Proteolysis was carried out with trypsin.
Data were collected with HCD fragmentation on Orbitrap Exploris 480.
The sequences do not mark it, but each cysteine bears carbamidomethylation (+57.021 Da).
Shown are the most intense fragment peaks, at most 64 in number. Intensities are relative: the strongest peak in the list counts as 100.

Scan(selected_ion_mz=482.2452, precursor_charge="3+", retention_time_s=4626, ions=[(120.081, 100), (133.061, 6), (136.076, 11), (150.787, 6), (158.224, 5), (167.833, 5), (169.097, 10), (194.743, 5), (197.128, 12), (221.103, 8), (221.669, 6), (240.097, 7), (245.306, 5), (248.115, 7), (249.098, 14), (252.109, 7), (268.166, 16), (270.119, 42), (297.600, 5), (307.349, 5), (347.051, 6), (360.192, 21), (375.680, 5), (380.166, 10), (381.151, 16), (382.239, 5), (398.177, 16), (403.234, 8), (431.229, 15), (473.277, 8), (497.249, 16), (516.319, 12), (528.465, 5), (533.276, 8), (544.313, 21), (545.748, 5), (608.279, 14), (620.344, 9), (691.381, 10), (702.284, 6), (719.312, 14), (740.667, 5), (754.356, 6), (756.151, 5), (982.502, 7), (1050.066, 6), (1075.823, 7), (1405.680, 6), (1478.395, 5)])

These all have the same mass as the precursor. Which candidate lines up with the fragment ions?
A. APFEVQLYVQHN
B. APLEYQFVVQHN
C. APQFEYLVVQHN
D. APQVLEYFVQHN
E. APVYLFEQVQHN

E

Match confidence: almost certain, 99%
Peak labels: F immonium = 120.08 | y2 = 270.12 | b5 = 544.31 | internal PVY = 360.19 | y4 = 497.25 | y3-17 = 381.15 | b3 = 268.17 | y3 = 398.18 | b4 = 431.23 | y5-17 = 608.28 | a5 = 516.32 | internal PV = 197.13 | Y immonium = 136.08 | y3-18 = 380.17 | b2 = 169.10 | b6 = 691.38 | internal PVYLF = 620.34 | a4 = 403.23 | internal PVYL = 473.28 | y2-18 = 252.11 | y1 = 133.06 | y6 = 754.36